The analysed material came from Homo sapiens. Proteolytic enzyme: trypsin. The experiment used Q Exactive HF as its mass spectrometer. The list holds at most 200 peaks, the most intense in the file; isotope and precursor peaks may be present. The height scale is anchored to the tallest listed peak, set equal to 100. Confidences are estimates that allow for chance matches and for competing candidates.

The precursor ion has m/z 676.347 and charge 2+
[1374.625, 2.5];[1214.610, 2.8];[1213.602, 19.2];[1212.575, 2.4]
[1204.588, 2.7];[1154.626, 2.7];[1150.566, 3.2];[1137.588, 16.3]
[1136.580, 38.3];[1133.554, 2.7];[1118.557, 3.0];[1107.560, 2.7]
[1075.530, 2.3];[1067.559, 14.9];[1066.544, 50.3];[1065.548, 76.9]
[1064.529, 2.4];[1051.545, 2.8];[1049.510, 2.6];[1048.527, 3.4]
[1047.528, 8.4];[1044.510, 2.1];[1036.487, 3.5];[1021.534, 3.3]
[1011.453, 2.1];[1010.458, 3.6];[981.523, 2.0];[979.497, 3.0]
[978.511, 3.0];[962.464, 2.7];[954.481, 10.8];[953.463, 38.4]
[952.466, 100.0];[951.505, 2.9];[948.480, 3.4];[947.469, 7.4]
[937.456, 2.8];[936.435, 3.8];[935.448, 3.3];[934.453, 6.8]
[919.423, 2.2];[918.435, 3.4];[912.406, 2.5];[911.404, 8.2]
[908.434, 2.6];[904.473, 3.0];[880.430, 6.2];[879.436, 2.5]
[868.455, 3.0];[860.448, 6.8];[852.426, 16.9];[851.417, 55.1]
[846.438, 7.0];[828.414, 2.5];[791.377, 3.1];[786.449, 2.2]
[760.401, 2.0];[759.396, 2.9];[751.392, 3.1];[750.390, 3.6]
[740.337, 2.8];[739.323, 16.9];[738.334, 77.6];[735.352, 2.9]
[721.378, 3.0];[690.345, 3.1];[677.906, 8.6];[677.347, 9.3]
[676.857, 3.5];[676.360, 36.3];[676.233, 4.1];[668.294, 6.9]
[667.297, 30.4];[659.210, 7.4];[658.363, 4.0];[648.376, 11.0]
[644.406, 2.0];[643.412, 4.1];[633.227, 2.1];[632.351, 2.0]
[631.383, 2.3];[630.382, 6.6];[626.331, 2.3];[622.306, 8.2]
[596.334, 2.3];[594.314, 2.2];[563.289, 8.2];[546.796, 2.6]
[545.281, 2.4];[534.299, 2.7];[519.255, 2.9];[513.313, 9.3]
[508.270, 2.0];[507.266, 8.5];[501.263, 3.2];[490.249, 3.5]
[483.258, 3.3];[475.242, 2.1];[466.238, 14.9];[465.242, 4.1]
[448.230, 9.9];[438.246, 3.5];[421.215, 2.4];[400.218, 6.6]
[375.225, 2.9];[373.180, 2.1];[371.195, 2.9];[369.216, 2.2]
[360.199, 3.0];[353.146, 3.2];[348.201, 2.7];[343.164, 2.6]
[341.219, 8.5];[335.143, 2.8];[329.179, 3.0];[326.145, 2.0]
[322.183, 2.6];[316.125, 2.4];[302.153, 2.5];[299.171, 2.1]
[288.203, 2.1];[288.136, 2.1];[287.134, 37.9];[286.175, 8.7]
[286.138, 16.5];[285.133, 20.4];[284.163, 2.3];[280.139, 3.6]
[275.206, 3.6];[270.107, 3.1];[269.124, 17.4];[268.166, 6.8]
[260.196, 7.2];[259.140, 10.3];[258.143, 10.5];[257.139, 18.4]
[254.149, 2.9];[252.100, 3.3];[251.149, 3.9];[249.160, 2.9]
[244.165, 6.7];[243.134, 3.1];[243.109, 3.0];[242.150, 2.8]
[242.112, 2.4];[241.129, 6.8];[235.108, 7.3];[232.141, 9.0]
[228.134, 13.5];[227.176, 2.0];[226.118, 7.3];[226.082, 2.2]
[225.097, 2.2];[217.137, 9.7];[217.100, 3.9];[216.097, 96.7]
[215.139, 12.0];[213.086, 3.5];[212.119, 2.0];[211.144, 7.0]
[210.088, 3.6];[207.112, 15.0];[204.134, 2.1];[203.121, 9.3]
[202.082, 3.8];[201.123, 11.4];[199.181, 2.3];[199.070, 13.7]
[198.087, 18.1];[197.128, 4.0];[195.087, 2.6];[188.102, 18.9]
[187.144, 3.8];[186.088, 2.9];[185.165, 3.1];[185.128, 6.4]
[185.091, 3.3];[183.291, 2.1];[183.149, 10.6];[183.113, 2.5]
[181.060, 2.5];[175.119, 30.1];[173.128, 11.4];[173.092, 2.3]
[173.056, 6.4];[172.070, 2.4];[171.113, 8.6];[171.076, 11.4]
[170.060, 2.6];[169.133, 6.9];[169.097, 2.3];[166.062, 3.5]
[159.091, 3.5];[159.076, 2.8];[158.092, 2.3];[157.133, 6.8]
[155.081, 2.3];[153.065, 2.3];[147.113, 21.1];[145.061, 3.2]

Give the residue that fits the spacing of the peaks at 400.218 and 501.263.
Gap: 101.045 | Match: threonine (T) | Residue mass: 101.048

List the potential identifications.
NTALTLAC[Carbamidomethyl]FQGR (confident, 99%)

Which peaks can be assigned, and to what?
155.08 is internal-TA-18, 157.13 is internal-AL-28, 158.09 is y1-17, 173.09 is internal-TA, 175.12 is y1, 185.13 is internal-AL, 186.09 is internal-QG, 187.14 is internal-LT-28, 188.10 is a2, 197.13 is internal-LT-18, 198.09 is b2-18, 199.07 is b2-17, 215.14 is internal-LT, 216.10 is b2, 217.10 is b2 iso1, 232.14 is y2, 259.14 is a3, 268.17 is internal-TAL-18, 269.12 is b3-18, 270.11 is b3-17, 286.18 is internal-TAL, 287.13 is b3, 288.14 is b3 iso1, 360.20 is y3, 400.22 is b4, 483.26 is b5-18, 501.26 is b5, 507.27 is y4, 508.27 is y4 iso1, 596.33 is b6-18, 667.30 is y5, 668.29 is y5 iso1, 738.33 is y6, 851.42 is y7, 852.43 is y7 iso1, 934.45 is y8-18, 952.47 is y8, 953.46 is y8 iso1, 1047.53 is y9-18, 1048.53 is y9-18 iso1, 1065.55 is y9, 1066.54 is y9 iso1, 1136.58 is y10, 1137.59 is y10 iso1

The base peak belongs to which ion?
At m/z 952.466: y8, corresponding to the last 8 residues (TLACFQGR), charge 1+.

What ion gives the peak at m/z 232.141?
The ion y2 accounts for m/z 232.141: the last 2 residues (GR), charge 1+.